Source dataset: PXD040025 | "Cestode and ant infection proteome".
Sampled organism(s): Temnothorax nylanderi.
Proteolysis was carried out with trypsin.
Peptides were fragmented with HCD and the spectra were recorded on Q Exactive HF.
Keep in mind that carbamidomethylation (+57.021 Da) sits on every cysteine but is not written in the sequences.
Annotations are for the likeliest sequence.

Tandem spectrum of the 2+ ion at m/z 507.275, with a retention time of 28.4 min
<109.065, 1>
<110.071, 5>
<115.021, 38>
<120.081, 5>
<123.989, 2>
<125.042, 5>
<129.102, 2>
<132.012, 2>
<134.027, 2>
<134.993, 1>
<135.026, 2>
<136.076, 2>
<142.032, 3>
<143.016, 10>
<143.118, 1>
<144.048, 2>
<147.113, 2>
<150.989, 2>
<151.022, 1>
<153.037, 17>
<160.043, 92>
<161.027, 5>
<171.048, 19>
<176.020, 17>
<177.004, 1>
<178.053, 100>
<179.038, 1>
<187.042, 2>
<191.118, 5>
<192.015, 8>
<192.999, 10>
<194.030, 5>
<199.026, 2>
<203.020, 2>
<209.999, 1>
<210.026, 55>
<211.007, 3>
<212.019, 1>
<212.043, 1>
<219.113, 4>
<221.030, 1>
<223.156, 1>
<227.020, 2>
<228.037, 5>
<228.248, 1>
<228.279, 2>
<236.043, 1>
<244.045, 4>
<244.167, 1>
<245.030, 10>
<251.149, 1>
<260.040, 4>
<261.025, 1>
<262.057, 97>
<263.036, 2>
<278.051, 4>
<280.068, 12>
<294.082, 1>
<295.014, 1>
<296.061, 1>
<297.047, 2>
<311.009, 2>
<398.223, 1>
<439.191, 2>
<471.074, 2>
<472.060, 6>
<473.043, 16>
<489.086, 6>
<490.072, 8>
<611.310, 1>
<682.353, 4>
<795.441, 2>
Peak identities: 110.071 H immonium; 120.081 F immonium; 129.102 y1-H2O; 147.113 y1; 191.118 a2; 219.113 b2; 244.167 y2; 398.223 y7²⁺; 611.310 y5; 682.353 y6; 795.441 y7
Candidate sequences: {"AFIAHETPK": "90%"}
PTMs: none; Molecular formula: C47H72N12O13; Calculated monoisotopic mass: 1012.5342 Da; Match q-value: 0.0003